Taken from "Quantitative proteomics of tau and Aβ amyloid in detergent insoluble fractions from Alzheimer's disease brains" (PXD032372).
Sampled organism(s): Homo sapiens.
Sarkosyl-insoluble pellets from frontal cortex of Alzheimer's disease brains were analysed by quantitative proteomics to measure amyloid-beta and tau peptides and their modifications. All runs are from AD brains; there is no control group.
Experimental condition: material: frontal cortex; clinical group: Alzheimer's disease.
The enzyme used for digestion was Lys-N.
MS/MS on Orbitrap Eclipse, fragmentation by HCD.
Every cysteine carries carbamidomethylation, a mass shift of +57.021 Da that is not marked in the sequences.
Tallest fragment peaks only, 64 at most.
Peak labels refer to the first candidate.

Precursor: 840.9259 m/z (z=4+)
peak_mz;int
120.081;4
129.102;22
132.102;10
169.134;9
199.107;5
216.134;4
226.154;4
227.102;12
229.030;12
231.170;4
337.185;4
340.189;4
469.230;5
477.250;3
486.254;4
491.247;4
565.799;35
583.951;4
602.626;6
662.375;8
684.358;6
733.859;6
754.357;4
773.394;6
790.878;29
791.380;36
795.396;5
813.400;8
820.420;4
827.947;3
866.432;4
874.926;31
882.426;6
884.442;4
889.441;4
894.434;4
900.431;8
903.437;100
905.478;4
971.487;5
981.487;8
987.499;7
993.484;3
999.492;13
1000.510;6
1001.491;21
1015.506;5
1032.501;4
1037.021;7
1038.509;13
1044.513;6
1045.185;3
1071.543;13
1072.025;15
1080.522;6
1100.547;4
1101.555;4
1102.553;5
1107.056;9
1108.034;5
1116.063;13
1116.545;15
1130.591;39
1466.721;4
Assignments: 132.102 -> y1, 231.170 -> y2, 662.375 -> y6, 1130.591 -> y10, 565.799 -> y10(2+), 216.134 -> b2, 1001.491 -> b9, 1100.547 -> b10, 1466.721 -> b13, 733.859 -> b13(2+), 790.878 -> b14(2+), 874.926 -> b16(2+), 903.437 -> b17(2+), 602.626 -> b17(3+), 1037.021 -> b20(2+), 1080.522 -> b21(2+), 1116.063 -> b22(2+), 900.431 -> b26(3+), 773.394 -> y7-H2O, 199.107 -> b2-NH3, 894.434 -> b17-H2O(2+), 1072.025 -> b21-NH3(2+), 1107.056 -> b22-H2O(2+), 227.102 -> internal PE, 340.189 -> internal PEL, 469.230 -> internal PELE, 684.358 -> internal PELESK, 791.380 -> b14(2+) isotope, 1101.555 -> b10 isotope, 1102.553 -> b10 2nd isotope
Rank 1: KSEEETSPLVTHQNPAGPVASAPELESKESVL
How sure: 90%
Chemical formula: C144H234N38O54
Calculated mass: 3359.6733 Da
Mass error: +0.4 ppm
Share of listed intensity explained: 67%
Bonds covered: 13 of 31
Source protein: Neutral amino acid transporter A (SLC1A4, P43007)
Order taken from the database: K1-S2, E3-L9, T11-Q13, P15-A16, P18-A20, P23-E26, S27-S30